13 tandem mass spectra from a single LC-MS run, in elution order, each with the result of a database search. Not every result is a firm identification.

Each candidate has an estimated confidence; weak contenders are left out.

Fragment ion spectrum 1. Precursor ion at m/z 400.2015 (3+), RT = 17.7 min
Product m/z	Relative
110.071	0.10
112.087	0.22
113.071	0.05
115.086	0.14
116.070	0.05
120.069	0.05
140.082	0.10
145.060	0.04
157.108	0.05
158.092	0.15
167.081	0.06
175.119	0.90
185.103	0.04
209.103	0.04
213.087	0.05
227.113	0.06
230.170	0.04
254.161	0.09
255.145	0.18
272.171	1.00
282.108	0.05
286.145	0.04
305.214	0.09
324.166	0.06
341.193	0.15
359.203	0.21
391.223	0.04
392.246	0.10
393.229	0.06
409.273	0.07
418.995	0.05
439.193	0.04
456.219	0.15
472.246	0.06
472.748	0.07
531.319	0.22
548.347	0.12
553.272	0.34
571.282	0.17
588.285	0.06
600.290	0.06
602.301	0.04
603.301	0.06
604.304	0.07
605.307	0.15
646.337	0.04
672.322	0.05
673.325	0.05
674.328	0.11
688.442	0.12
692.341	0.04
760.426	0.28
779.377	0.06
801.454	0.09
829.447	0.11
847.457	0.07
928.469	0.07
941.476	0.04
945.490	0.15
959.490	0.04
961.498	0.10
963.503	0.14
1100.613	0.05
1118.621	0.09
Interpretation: (+304.21)-SRPDS(+79.97)PR
Conf.: near certain
Alternatives: none found
Elemental formula: C40[13C]7H81N14[15N]2O18P | Mass error: -0.1 ppm | Neutral mass: 1197.583 Da
Fragment annotation:
* 272.171 = y2+
* 175.119 = y1+
* 553.272 = y5-H3PO4+
* 760.426 = b4+
* 531.319 = b2-NH3+
* 112.087 = R-NH3 immonium
* 255.145 = y2-NH3+
* 158.092 = y1-NH3+
* 341.193 = y3-H3PO4+
* 456.219 = y4-H3PO4+
* 548.347 = b2+
* 829.447 = b5-H3PO4+
* 392.246 = b1+
* 305.214 = whole tag
* 254.161 = y2-H2O+
* 157.108 = y1-H2O+
* 213.087 = int. PD

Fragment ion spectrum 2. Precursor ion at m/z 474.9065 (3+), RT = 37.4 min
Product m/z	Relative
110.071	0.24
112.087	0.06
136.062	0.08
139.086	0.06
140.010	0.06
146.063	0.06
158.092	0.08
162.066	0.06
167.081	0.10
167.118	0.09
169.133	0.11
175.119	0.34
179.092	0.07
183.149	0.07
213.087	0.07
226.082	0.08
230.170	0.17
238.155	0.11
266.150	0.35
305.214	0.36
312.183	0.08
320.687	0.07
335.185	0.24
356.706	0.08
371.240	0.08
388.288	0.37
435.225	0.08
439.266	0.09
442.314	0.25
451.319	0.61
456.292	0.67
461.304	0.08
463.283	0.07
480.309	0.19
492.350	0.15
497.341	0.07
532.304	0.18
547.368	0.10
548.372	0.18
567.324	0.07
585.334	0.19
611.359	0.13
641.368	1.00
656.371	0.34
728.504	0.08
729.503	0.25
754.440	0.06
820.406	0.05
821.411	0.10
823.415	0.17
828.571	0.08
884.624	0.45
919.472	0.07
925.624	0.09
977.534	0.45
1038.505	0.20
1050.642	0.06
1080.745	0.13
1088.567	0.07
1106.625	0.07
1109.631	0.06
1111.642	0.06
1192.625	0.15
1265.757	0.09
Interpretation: (+304.21)-TGS(+79.97)HAEPLAR
Conf.: near certain
Alternatives: none found
Elemental formula: C51[13C]7H97N16[15N]2O21P | Mass error: -0.9 ppm | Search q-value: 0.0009 | Neutral mass: 1421.698 Da
Fragment annotation:
* 456.292 = y4+
* 305.214 = whole tag
* 175.119 = y1+
* 656.371 = y6+
* 335.185 = b4-H3PO4++
* 110.071 = H immonium
* 585.334 = y5+
* 532.304 = b3-H3PO4+
* 439.266 = y4-NH3+
* 158.092 = y1-NH3+
* 435.225 = b6-H3PO4++
* 919.472 = y9-H3PO4+
* 567.324 = y5-H2O+
* 463.283 = b2+
* 112.087 = R-NH3 immonium

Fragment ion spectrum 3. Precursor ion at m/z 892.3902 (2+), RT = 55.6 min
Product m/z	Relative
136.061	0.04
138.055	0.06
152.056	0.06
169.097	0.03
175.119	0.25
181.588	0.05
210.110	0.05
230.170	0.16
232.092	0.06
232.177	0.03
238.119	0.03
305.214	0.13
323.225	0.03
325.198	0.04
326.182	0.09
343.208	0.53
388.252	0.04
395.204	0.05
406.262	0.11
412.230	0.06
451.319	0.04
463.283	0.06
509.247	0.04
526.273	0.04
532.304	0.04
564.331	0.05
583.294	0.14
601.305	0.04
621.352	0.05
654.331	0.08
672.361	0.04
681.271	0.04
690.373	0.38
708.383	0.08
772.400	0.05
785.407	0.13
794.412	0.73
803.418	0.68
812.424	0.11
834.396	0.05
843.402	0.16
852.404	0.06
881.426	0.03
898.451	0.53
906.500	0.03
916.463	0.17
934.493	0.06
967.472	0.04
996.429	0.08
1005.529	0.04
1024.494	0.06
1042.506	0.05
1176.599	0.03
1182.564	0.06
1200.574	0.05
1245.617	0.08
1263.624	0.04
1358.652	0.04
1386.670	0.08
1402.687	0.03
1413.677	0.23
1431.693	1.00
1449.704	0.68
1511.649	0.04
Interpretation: (+304.21)-TGTGS(+79.97)PFAGNS(+79.97)PAR
Conf.: near certain
Alternatives: none found
Elemental formula: C63[13C]7H113N19[15N]2O29P2 | Mass error: -0.3 ppm | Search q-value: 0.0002 | Neutral mass: 1782.766 Da
Fragment annotation:
* 343.208 = y3+
* 898.451 = y9-H3PO4+
* 690.373 = b5-H3PO4+
* 175.119 = y1+
* 843.402 = prec-H3PO4++
* 583.294 = y6-H3PO4+
* 305.214 = whole tag
* 406.262 = b1+
* 326.182 = y3-NH3+
* 654.331 = y7-H3PO4+
* 996.429 = y9+
* 412.230 = y4-H3PO4+
* 934.493 = b7-H3PO4+
* 463.283 = b2+
* 621.352 = b4+
* 564.331 = b3+
* 526.273 = y5-H3PO4+
* 325.198 = y3-H2O+
* 681.271 = y6+
* 1005.529 = b8-H3PO4+
* 1176.599 = b10-H3PO4+

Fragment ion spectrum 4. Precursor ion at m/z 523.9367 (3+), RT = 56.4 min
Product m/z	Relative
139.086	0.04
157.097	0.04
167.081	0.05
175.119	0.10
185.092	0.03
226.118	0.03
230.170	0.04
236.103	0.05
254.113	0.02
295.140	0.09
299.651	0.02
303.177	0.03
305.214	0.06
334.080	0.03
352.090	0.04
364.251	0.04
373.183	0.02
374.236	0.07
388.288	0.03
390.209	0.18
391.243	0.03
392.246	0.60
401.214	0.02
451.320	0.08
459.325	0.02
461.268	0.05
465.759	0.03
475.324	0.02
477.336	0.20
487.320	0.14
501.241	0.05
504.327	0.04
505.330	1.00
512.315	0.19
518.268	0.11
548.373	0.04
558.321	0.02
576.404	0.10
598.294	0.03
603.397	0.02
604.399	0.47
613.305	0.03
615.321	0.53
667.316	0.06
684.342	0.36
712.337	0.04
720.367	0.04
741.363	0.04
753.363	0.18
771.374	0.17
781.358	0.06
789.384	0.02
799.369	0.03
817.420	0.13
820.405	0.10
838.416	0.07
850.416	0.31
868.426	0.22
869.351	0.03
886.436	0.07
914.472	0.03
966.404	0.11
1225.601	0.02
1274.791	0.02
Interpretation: (+304.21)-SIVPSS(+79.97)PQSQR
Conf.: very likely
Alternatives: none found
Elemental formula: C57[13C]7H110N17[15N]2O24P | Mass error: -0.1 ppm | Neutral mass: 1568.788 Da
Fragment annotation:
* 505.330 = b2+
* 392.246 = b1+
* 615.321 = y5+
* 604.399 = b3+
* 684.342 = y6-H3PO4+
* 868.426 = y8-H3PO4+
* 477.336 = a2+
* 390.209 = y3+
* 771.374 = y7-H3PO4+
* 487.320 = b2-H2O+
* 518.268 = y4+
* 966.404 = y8+
* 175.119 = y1+
* 576.404 = a3+
* 305.214 = whole tag
* 167.081 = int. PS-H2O
* 501.241 = y4-NH3+
* 352.090 = int. PSS(+79.97)
* 364.251 = a1+
* 157.097 = int. PS-CO
* 598.294 = y5-NH3+
* 226.118 = int. PQ
* 334.080 = int. PSS(+79.97)-H2O
* 303.177 = y2+
* 869.351 = y7+
* 185.092 = int. PS
* 299.651 = y5-NH3++
* 373.183 = y3-NH3+

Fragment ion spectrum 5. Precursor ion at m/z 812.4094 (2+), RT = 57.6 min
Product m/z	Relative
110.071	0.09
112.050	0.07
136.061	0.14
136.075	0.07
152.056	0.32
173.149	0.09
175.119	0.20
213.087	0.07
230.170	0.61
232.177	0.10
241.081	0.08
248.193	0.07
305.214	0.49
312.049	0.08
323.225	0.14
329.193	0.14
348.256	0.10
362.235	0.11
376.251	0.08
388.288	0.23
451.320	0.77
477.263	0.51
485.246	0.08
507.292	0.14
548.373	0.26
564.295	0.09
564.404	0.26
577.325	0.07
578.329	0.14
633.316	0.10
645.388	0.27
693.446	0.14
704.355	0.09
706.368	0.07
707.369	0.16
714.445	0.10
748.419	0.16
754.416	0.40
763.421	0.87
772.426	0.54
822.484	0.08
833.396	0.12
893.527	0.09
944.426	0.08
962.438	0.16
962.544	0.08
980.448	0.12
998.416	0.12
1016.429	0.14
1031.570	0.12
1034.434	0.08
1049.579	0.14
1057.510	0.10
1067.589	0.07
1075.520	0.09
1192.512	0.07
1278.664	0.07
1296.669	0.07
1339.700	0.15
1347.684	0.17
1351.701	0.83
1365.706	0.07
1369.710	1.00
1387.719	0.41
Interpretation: (+304.21)-GDSS(+79.97)AEELK(+304.21)
Conf.: near certain
Alternatives: none found
Elemental formula: C53[13C]14H113N12[15N]4O27P | Mass error: -0.4 ppm | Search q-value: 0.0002 | Neutral mass: 1622.804 Da
Fragment annotation:
* 763.421 = prec-H3PO4++
* 451.320 = y1+
* 477.263 = b2+
* 305.214 = whole tag
* 564.404 = y2+
* 962.438 = b7-H3PO4+
* 1049.579 = y7-H3PO4+
* 693.446 = y3+
* 833.396 = b6-H3PO4+
* 362.235 = b1+
* 633.316 = b4-H3PO4+
* 704.355 = b5-H3PO4+
* 1075.520 = b8-H3PO4+
* 893.527 = y5+
* 564.295 = b3+
* 962.544 = y6-H3PO4+
* 822.484 = y4+

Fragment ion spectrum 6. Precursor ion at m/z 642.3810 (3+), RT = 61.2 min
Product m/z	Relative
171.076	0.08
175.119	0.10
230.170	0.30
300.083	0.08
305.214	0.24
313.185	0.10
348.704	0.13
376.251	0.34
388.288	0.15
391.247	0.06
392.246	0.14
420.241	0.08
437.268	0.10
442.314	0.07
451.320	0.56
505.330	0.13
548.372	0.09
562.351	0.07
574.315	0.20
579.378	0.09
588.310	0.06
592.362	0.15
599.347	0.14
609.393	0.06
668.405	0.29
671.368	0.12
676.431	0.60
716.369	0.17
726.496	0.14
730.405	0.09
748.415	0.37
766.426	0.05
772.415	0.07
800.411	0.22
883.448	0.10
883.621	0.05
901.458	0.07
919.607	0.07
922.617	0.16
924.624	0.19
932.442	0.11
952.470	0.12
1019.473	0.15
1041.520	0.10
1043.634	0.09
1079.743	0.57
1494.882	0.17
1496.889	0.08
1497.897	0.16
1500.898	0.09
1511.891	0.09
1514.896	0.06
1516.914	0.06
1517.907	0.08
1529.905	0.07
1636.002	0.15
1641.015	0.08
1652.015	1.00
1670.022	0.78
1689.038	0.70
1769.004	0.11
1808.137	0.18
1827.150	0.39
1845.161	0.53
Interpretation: (+304.21)-SLSSS(+79.97)PVK(+304.21)K(+304.21)
Conf.: very likely
Alternatives: (+304.21)-SLSS(+79.97)SPVK(+304.21)K(+304.21), long shot
The site of the modification is ambiguous.
Elemental formula: C64[13C]21H149N14[15N]6O26P | Mass error: -0.2 ppm | Neutral mass: 1924.121 Da
Fragment annotation for the leading candidate:
* 1079.743 = y4+
* 451.320 = y1+
* 748.415 = b5-H3PO4+
* 305.214 = whole tag
* 592.362 = b3+
* 392.246 = b1+
* 505.330 = b2+
* 442.314 = y2++
* 883.621 = y2+

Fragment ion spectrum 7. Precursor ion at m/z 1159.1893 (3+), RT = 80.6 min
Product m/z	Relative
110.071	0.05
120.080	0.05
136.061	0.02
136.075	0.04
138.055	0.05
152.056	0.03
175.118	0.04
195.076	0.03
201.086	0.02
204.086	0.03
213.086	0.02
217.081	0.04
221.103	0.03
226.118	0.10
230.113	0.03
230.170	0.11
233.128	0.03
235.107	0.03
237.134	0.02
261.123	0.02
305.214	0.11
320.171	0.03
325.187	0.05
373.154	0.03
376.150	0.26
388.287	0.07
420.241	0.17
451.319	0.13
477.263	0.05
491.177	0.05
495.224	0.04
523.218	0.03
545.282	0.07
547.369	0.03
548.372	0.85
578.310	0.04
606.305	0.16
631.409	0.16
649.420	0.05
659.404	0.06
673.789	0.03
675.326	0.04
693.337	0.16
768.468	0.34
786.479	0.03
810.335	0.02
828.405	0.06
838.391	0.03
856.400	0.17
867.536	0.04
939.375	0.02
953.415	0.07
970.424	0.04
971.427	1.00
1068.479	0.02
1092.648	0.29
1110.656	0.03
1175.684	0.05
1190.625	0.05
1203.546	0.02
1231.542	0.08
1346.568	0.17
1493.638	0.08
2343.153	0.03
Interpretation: (+304.21)-DGESYDPYDFSEAETQM(+15.99)PQVHT(+79.97)PK(+304.21)
Conf.: very likely
Alternatives: none found
Elemental formula: C136[13C]14H222N31[15N]4O55PS | Mass error: +0.0 ppm | Neutral mass: 3474.546 Da
Fragment annotation:
* 971.427 = b6+
* 548.372 = y2+
* 768.468 = y4-H3PO4+
* 1092.648 = y7-H3PO4+
* 376.150 = int. YDP
* 420.241 = b1+
* 1346.568 = b9+
* 856.400 = b5+
* 631.409 = y3-H3PO4+
* 693.337 = b4+
* 606.305 = b3+
* 451.319 = y1+
* 305.214 = whole tag
* 226.118 = int. PQ
* 1493.638 = b10+
* 1231.542 = b8+
* 953.415 = b6-H2O+
* 828.405 = a5+
* 325.187 = int. PQV
* 110.071 = H immonium
* 1190.625 = y7+
* 491.177 = int. DPYD
* 120.080 = F immonium
* 477.263 = b2+
* 867.536 = y5-H3PO4+
* 578.310 = a3+
* 136.075 = Y immonium
* 675.326 = b4-H2O+
* 217.081 = int. ES
* 233.128 = int. PY-CO
* 838.391 = b5-H2O+
* 235.107 = int. FS
* 373.154 = int. QM(+15.99)P
* 230.113 = int. TQ
* 523.218 = int. PYDF
* 237.134 = int. VH
* 201.086 = int. EA
* 213.086 = int. DP
* 261.123 = int. PY
* 1203.546 = a8+
* 1068.479 = b7+

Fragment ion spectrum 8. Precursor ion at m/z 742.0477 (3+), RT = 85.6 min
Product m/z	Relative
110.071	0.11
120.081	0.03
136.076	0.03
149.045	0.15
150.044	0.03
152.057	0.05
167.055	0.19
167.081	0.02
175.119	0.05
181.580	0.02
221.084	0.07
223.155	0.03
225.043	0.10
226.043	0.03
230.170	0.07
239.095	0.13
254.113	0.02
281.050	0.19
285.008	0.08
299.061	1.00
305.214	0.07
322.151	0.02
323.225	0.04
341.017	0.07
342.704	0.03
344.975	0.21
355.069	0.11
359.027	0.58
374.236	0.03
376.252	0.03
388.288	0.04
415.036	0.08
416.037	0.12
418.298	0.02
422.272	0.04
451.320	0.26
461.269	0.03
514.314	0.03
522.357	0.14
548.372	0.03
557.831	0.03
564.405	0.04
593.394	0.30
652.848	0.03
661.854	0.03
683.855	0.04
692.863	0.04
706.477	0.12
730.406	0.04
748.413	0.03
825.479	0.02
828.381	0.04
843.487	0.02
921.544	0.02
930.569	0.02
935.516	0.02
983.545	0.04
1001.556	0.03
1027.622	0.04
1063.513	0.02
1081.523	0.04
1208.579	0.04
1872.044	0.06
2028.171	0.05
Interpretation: (+304.21)-S(+79.97)SSSLLAS(+79.97)PSHIAAK(+304.21)
Conf.: long shot
Alternatives: (+304.21)-S(+79.97)SSS(+79.97)LLASPSHIAAK(+304.21), long shot; (+304.21)-SS(+79.97)SS(+79.97)LLASPSHIAAK(+304.21), long shot; (+304.21)-S(+79.97)SS(+79.97)SLLASPSHIAAK(+304.21), long shot
The site of the modification is ambiguous.
Neutral mass: 2223.121 Da
Fragment annotation for the leading candidate:
* 593.394 = y3+
* 451.320 = y1+
* 522.357 = y2+
* 706.477 = y4+
* 110.071 = H immonium
* 305.214 = whole tag
* 828.381 = b5-H2O+
* 422.272 = y5++
* 1027.622 = y7+
* 514.314 = y7++
* 461.269 = b2-H3PO4+
* 748.413 = b5-H3PO4+
* 322.151 = int. PSH
* 930.569 = y6+

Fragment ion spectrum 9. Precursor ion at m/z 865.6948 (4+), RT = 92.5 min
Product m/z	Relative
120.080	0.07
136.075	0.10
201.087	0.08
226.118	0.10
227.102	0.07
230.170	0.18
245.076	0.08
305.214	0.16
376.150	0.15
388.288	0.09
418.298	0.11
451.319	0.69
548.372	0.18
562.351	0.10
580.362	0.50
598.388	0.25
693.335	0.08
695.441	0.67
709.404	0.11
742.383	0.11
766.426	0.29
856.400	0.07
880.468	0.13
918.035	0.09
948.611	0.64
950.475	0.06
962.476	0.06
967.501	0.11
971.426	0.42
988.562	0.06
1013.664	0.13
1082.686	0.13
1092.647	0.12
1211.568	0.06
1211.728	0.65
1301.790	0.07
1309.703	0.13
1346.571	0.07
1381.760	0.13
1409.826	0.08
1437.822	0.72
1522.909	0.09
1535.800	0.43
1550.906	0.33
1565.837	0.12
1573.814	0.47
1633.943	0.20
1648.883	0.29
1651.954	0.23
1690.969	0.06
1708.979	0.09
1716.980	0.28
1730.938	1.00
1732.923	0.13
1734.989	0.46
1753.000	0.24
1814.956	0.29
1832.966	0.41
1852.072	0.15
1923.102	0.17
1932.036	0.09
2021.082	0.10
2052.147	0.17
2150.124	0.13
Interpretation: (+304.21)-LYK(+304.21)S(+79.97)EPELTTVAEVDESNGEEK(+304.21)
Conf.: near certain
Alternatives: none found
Elemental formula: C129[13C]21H243N28[15N]6O55P | Mass error: -0.8 ppm | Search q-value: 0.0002 | Neutral mass: 3458.750 Da
Fragment annotation:
* 1437.822 = b7-H3PO4+
* 451.319 = y1+
* 1211.728 = b5-H3PO4+
* 580.362 = y2+
* 1535.800 = b7+
* 1832.966 = b10-H2O+
* 1550.906 = b8-H3PO4+
* 766.426 = y4+
* 1648.883 = b8+
* 1753.000 = b10-H3PO4+
* 1651.954 = b9-H3PO4+
* 1923.102 = b12-H3PO4+
* 2052.147 = b13-H3PO4+
* 305.214 = whole tag
* 1852.072 = b11-H3PO4+
* 1309.703 = b5+
* 1082.686 = b4-H3PO4+
* 1013.664 = b3+
* 2150.124 = b13+
* 880.468 = y5+
* 418.298 = b1+
* 967.501 = y6+
* 709.404 = y3+
* 562.351 = y2-H2O+
* 136.075 = Y immonium
* 2021.082 = b12+
* 1932.036 = b11-H2O+
* 201.087 = int. AE
* 245.076 = int. DE
* 227.102 = int. EP
* 1211.568 = y8+
* 950.475 = y6-NH3+

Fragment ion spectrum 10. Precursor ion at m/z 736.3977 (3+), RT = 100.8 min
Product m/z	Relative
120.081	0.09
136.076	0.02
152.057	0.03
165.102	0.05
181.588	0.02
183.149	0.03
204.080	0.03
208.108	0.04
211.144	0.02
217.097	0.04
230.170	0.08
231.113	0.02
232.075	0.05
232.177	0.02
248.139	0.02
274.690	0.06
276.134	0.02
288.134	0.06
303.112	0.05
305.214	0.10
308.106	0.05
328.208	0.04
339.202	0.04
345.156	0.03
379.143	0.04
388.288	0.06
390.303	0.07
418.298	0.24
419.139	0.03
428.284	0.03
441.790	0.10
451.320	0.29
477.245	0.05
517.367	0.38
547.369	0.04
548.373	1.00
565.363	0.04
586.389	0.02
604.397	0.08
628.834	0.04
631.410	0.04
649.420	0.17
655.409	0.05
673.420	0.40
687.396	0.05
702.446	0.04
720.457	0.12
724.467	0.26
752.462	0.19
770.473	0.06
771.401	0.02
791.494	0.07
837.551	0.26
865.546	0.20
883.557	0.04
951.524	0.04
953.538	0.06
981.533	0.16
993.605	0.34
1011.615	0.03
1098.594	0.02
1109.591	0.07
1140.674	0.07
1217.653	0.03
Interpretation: (+304.21)-IVSS(+79.97)PLQFC(+57.02)AATPK(+304.21)
Conf.: near certain
Alternatives: none found
Elemental formula: C84[13C]14H162N19[15N]4O29PS | Mass error: -0.3 ppm | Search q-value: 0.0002 | Neutral mass: 2206.171 Da
Fragment annotation:
* 548.373 = y2+
* 673.420 = b4-H3PO4+
* 517.367 = b2+
* 451.320 = y1+
* 418.298 = b1+
* 649.420 = y3+
* 981.533 = b6+
* 720.457 = y4+
* 305.214 = whole tag
* 120.081 = F immonium
* 604.397 = b3+
* 1109.591 = b7+
* 791.494 = y5+
* 390.303 = a1+
* 953.538 = a6+
* 274.690 = y2++
* 770.473 = b5-H3PO4+
* 303.112 = int. C(+57.02)AA
* 232.075 = int. C(+57.02)A
* 308.106 = int. FC(+57.02)
* 339.202 = int. PLQ
* 379.143 = int. FC(+57.02)A
* 702.446 = y4-H2O+
* 883.557 = b6-H3PO4+
* 951.524 = y6+
* 631.410 = y3-H2O+
* 1011.615 = b7-H3PO4+
* 204.080 = int. C(+57.02)A-CO
* 183.149 = int. PL-CO
* 1098.594 = y7+
* 276.134 = int. QF
* 771.401 = b4+
* 586.389 = b3-H2O+
* 248.139 = int. QF-CO
* 211.144 = int. PL

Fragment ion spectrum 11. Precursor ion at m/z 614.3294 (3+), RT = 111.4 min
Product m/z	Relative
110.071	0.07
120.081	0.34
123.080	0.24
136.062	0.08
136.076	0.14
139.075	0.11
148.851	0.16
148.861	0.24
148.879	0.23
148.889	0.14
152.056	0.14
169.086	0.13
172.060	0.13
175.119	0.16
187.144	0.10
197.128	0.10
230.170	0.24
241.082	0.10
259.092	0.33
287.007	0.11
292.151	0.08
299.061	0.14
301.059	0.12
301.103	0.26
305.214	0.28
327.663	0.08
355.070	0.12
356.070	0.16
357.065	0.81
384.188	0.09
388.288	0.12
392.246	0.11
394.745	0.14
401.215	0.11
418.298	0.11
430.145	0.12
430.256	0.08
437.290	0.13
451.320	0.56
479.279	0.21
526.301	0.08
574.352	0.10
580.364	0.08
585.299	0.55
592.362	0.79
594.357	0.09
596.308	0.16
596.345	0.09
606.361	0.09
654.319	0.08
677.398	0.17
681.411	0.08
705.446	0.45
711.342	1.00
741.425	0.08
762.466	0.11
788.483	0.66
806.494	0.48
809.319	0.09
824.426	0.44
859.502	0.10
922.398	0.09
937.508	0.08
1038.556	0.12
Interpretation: (+304.21)-SSLLTILGS(+79.97)PSPER
Conf.: near certain
Alternatives: none found
Elemental formula: C71[13C]7H135N18[15N]2O28P | Mass error: -0.2 ppm | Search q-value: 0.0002 | Neutral mass: 1839.966 Da
Fragment annotation:
* 711.342 = y7-H3PO4+
* 592.362 = b3+
* 788.483 = b5-H2O+
* 585.299 = y5+
* 806.494 = b5+
* 705.446 = b4+
* 824.426 = y8-H3PO4+
* 305.214 = whole tag
* 479.279 = b2+
* 175.119 = y1+
* 1038.556 = y10-H3PO4+
* 401.215 = y3+
* 392.246 = b1+
* 574.352 = b3-H2O+
* 809.319 = y7+
* 922.398 = y8+
* 384.188 = y3-NH3+
* 937.508 = y9-H3PO4+
* 654.319 = y6-H3PO4+
* 327.663 = y6-H3PO4++

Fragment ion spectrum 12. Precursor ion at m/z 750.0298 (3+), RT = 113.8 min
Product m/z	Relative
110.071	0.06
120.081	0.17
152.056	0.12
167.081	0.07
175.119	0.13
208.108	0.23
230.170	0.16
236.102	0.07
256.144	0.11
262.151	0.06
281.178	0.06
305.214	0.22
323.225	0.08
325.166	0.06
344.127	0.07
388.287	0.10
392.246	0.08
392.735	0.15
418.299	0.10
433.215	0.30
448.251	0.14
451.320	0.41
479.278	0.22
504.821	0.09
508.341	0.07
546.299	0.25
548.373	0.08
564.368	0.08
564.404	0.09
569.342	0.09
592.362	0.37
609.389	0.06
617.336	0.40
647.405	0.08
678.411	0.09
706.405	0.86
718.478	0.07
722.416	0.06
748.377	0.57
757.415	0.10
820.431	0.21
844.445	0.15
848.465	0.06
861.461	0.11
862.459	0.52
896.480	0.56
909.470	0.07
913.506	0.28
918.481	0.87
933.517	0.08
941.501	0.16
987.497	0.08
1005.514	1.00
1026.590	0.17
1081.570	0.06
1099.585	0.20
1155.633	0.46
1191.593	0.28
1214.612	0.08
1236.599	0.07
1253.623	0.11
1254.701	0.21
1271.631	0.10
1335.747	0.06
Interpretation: (+304.21)-SSLNSS(+79.97)PWSGLMALGNSR
Conf.: toss-up
Alternatives: (+304.21)-SSLNS(+79.97)SPWSGLMALGNSR, toss-up
The site of the modification is ambiguous.
Neutral mass: 2247.068 Da
Fragment annotation for the leading candidate:
* 1005.514 = y10+
* 918.481 = y9+
* 706.405 = b4+
* 748.377 = y7+
* 862.459 = b6-H3PO4+
* 617.336 = y6+
* 592.362 = b3+
* 433.215 = y4+
* 1191.593 = y11+
* 546.299 = y5+
* 208.108 = y4-H2O++
* 305.214 = whole tag
* 479.278 = b2+
* 175.119 = y1+
* 861.461 = y8+
* 678.411 = a4+
* 392.246 = b1+
* 987.497 = y10-H2O+
* 564.368 = a3+
* 262.151 = y2+

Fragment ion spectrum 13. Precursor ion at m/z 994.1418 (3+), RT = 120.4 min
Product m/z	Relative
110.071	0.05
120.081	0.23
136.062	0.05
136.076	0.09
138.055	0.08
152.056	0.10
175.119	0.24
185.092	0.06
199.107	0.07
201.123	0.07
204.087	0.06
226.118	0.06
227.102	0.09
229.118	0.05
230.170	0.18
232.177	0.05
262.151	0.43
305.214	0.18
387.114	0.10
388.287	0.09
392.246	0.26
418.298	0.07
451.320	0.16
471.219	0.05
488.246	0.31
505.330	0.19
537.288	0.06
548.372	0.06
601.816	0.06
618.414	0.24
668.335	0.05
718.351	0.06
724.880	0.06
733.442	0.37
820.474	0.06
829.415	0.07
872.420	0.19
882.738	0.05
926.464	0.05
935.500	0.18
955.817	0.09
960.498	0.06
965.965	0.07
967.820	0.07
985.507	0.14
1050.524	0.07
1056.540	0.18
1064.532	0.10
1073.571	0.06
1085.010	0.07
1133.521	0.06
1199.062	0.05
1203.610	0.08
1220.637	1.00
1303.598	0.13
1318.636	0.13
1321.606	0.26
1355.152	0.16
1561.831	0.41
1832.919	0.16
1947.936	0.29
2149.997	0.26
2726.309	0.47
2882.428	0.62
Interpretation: (+304.21)-SLLDSDDS(+79.97)SDLLDFALSASRPESR
Conf.: likely
Alternatives: (+304.21)-SLLDSDDSS(+79.97)DLLDFALSASRPESR, long shot
The site of the modification is ambiguous.
Neutral mass: 2979.404 Da
Fragment annotation for the leading candidate:
* 1220.637 = y11+
* 262.151 = y2+
* 1561.831 = y14+
* 733.442 = b4+
* 488.246 = y4+
* 1947.936 = y18-H3PO4+
* 1321.606 = b10-H3PO4+
* 392.246 = b1+
* 2149.997 = y20-H3PO4+
* 618.414 = b3+
* 175.119 = y1+
* 120.081 = F immonium
* 872.420 = y8-NH3+
* 505.330 = b2+
* 935.500 = b6+
* 1056.540 = y10-NH3+
* 305.214 = whole tag
* 1832.919 = y17-H3PO4+
* 985.507 = y9-NH3+
* 1318.636 = y12-NH3+
* 227.102 = int. PE
* 1203.610 = y11-NH3+
* 1050.524 = b7+
* 201.123 = int. LS
* 199.107 = int. PE-CO
* 601.816 = y11-H2O++
* 724.880 = y13++
* 1073.571 = y10+
* 537.288 = y10++
* 820.474 = b5+
* 471.219 = y4-NH3+
* 668.335 = y12++
* 229.118 = int. LD

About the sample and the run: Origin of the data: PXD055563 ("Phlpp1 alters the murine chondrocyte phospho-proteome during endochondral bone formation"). This one is from Mus musculus. Sample conditions: material: chondrocytes; extract: phosphopeptide enriched (Fe-NTA); fraction: 09. The proteins had been digested by trypsin. MS used: Orbitrap Fusion Lumos.